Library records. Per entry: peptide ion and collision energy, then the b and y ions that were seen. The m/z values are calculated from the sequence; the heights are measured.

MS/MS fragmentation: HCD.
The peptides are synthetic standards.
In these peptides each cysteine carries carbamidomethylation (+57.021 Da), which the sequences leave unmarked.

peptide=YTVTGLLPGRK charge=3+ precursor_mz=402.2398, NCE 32
<pre>
{457.29, 100} "y4"
{229.15, 19} "y4++"
{570.37, 17} "y5"
{841.53, 16} "y8"
{740.48, 14} "y7"
{360.24, 8} "y3"
{421.27, 7} "y8++"
{265.12, 6} "b2"
{285.69, 3} "y5++"
{370.74, 3} "y7++"
{683.46, 3} "y6"
{470.80, 2} "y9++"
{522.26, 2} "b5"
</pre>

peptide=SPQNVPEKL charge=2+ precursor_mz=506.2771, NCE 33
<pre>
{486.29, 100} "y4"
{526.26, 44} "b5"
{260.20, 43} "y2"
{462.76, 43} "y8++"
{427.19, 26} "b4"
{185.09, 21} "b2"
{699.40, 21} "y6"
{827.46, 15} "y7"
{585.36, 14} "y5"
{132.10, 9} "y1"
{313.15, 7} "b3"
{389.24, 6} "y3"
{752.36, 6} "b7"
{924.51, 3} "y8"
</pre>

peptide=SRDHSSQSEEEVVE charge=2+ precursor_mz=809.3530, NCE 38
<pre>
{636.76, 100} "b11++"
{572.24, 97} "b10++"
{507.72, 54} "b9++"
{1272.51, 45} "b11"
{798.35, 26} "b7"
{247.13, 23} "y2"
{496.23, 23} "b4"
{148.06, 20} "y1"
{399.68, 18} "b7++"
{443.19, 18} "b8++"
{359.17, 16} "b3"
{1014.42, 16} "b9"
{1143.47, 16} "b10"
{583.26, 13} "b5"
{670.29, 12} "b6"
{686.29, 11} "b12++"
{885.38, 6} "b8"
{1371.58, 5} "b12"
{244.14, 3} "b2"
</pre>

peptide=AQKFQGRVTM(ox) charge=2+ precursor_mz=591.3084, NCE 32
<pre>
{854.42, 100} "y7"
{707.35, 49} "y6"
{491.76, 46} "y8++"
{982.51, 45} "y8"
{200.10, 35} "b2"
{579.29, 30} "y5"
{166.05, 19} "y1"
{475.27, 18} "b4"
{267.10, 9} "y2"
{555.79, 6} "y9++"
{328.20, 5} "b3"
{816.45, 4} "b7"
{603.32, 3} "b5"
{915.52, 3} "b8"
</pre>